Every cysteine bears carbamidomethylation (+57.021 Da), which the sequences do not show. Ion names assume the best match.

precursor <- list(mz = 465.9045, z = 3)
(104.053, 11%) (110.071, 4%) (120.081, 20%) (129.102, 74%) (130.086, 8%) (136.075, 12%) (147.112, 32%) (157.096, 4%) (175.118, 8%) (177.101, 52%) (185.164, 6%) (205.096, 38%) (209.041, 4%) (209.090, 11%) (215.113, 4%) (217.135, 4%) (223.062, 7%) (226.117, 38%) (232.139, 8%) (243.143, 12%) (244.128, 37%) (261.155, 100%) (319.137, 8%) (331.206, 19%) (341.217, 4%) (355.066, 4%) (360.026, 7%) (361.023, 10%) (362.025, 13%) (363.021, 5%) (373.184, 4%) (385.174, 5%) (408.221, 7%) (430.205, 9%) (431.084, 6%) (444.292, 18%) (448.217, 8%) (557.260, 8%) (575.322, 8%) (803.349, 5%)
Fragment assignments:
mz,ion
175.118,y1 +R
232.139,y2 +G
331.206,y3 +V
444.292,y4 +L
575.322,y5 +M
557.260,b5
215.113,y2-NH3
803.349,b7-H2O
104.053,M immonium
136.075,Y immonium
Candidate peptides:
#1 DLRGDYTMLVGR (90%)
Backbone bonds with an ion: 6 of 11
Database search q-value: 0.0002
Species: Nitrospira moscoviensis
Measured neutral mass: 1394.692 Da
Residues the ladder does not order: D1-D5, Y6-T7

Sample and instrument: Sample from Nitrospira moscoviensis. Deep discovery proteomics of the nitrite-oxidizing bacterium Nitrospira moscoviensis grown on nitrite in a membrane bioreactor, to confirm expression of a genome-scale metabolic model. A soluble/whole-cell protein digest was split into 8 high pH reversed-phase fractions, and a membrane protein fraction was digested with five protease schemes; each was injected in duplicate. Sample details: run type: fraction series; strain: M-1; genome: NZ_CP011801.1; material: cells; medium: NOB mineral salts medium with nitrite; setting: membrane bioreactor, steady state; extract: soluble protein fraction, high pH reversed-phase fractionated; fraction: high pH fraction 8. The digest was prepared with trypsin. Spectrometer: Q Exactive.